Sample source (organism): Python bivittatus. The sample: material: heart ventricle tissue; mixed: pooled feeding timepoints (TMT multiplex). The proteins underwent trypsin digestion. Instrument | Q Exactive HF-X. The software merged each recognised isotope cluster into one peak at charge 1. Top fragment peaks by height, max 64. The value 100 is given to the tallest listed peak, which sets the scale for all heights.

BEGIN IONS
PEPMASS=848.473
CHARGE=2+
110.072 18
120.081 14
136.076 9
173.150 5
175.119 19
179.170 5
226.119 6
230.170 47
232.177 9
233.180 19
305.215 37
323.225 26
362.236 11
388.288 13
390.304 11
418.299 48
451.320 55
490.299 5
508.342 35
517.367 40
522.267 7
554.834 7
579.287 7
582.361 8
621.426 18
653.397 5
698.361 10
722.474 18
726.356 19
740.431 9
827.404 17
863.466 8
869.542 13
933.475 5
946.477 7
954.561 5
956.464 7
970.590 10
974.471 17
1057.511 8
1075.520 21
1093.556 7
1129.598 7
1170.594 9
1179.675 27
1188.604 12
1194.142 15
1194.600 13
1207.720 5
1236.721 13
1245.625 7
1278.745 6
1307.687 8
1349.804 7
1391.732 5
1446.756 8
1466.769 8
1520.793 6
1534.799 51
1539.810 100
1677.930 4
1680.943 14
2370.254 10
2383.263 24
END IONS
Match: (tmtpro)-GC(cam)GFTFTLGK(tmtpro)
Reliability: 99%
Elemental formula: C65[13C]14H124N14[15N]4O20S
Monoisotopic mass: 1694.9311 Da
Explained intensity: 35%
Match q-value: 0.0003
From protein: Mitochondrial enolase superfamily member 1 (ENOSF1, A0A9F2WHX0)
Taxon: Python bivittatus
Neutral mass: 1694.931 Da
Peak identities:
Imm-F	120.08
intact tag	305.22
b1	362.24
y1	451.32
y2	508.34
b2	522.27
b3	579.29
y3	621.43
a4	698.36
y4	722.47
b4	726.36
b5	827.40
y5	869.54
a6	946.48
b6-18	956.46
y6	970.59
b6	974.47
b7-18	1057.51
b7	1075.52
b8-18	1170.59
b8	1188.60
b9	1245.63